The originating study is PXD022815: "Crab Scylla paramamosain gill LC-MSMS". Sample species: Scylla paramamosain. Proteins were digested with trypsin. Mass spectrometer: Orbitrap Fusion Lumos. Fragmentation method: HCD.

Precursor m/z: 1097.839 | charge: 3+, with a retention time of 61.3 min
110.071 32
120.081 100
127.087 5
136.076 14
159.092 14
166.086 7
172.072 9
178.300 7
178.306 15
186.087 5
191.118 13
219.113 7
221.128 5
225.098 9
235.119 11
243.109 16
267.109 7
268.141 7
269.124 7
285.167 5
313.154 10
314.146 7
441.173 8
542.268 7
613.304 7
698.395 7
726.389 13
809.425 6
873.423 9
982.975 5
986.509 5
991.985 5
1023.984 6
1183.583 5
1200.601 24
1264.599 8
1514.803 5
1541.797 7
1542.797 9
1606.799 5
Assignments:
110.071,immonium H
120.081,immonium F
136.076,immonium Y
159.092,immonium W
166.086,y1
172.072,GN internal
186.087,NA internal
191.118,FA-CO internal
219.113,FA internal
225.098,HS internal
243.109,AGN internal
267.109,EH internal
268.141,b2-NH3
285.167,b2
313.154,y2
314.146,AGNA internal
441.173,HSTD internal
542.268,b4
613.304,b5
698.395,a6
726.389,b6
809.425,b7-CH4SO
873.423,b7
986.509,b8
1200.601,b10-CH4SO
1264.599,b10
1541.797,b13-CH4SO
1542.797,b13-CH4SO isotope
Proposed sequence: QRQEALM(ox)LYDVLEHSTDWDTFAGNAAFF (fairly confident)
Elemental formula: C148H211N37O47S | Theoretical neutral mass: 3290.4979 Da | Share of listed intensity explained: 82% | Cleavages seen: 9 of 27 | Cleavage: one end was not made by the enzyme